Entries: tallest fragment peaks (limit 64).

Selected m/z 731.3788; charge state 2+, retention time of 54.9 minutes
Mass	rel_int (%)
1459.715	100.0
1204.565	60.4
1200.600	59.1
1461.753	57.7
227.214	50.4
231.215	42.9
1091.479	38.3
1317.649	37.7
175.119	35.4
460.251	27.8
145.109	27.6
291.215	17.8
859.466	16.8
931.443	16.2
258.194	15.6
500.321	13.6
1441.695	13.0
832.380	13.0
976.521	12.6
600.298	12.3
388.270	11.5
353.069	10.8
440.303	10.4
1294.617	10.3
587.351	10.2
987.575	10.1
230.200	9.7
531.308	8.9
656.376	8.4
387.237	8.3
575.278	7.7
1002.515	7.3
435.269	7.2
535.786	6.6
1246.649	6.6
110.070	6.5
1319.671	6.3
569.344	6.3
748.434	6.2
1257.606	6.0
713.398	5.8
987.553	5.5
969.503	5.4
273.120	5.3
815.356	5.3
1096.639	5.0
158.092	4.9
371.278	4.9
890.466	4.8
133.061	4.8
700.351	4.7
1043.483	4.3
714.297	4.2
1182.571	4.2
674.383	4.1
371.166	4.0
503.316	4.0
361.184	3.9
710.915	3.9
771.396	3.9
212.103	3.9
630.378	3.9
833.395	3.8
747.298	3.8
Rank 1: [+144.1021]-ILC[+57.0215]VQEDVADR
Confidence: 0.99
Formula: C58[13C]3H104N17[15N]O21S | Monoisotopic mass: 1460.7415 Da | Precursor mass error: +1.0 ppm | Backbone bonds with an ion: 8 of 10 | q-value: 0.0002 | Stretches of unproven order: Q5-E6, A9-D10
Labelled peaks:
tag ion 145.109
y1-NH3 158.092
y1 175.119
a1 230.200
b1 258.194
y2-NH3 273.120
y3 361.184
b2 371.278
y4 460.251
a3 503.316
b3 531.308
y5 575.278
b4 630.378
y7-NH3 815.356
y7 832.380
y8 931.443
y9 1091.479
y10 1204.565
precursor 1461.753

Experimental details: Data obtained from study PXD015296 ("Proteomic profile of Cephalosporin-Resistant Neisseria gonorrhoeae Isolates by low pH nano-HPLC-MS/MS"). Taxonomy: Neisseria gonorrhoeae. The sample: material: cells; medium: GC agar; time: 20 h growth; extract: whole-cell lysate, tryptic peptides; itraq channels: reference strain ATCC 49226 (114) and three cephalosporin-resistant clinical isolates (115, 116, 117). Digestion of the proteins employed trypsin. Instrument of acquisition: Q Exactive.